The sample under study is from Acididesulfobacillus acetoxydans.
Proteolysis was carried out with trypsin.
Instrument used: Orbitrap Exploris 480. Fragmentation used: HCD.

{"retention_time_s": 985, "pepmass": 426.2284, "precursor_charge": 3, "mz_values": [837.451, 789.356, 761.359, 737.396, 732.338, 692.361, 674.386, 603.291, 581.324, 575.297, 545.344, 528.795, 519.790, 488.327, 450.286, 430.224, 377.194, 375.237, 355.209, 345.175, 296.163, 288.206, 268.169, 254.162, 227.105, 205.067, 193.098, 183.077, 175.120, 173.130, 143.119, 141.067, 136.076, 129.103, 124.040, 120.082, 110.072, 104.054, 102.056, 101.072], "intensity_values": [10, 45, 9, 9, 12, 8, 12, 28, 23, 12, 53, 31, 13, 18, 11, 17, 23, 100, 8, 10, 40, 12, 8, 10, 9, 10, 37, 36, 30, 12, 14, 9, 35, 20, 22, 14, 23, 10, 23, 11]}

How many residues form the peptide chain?
Peptide length = 11 residues.

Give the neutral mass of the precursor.
M = (m/z − 1.00728) × 3 = 1275.663 Da.

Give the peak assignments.
- y1, 175.120
- y2, 288.206
- y3, 375.237
- y4, 488.327
- y5, 545.344
- y6, 674.386
- y9²⁺, 528.795
- b3, 377.194
- b5, 603.291
- b6, 732.338
- b7, 789.356
- y9-H2O²⁺, 519.790
- a2, 193.098
- a5, 575.297
- a7, 761.359
- internal PE, 227.105
- internal RP, 254.162
- Imm-E, 102.056
- Imm-Y, 136.076

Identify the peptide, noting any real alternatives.
GYRPEEGLSLR (99%)

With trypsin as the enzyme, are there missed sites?
No.

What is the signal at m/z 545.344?
The ion y5 accounts for m/z 545.344: the last 5 residues (GLSLR), charge 1+.

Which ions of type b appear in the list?
b3, b5, b6 and b7.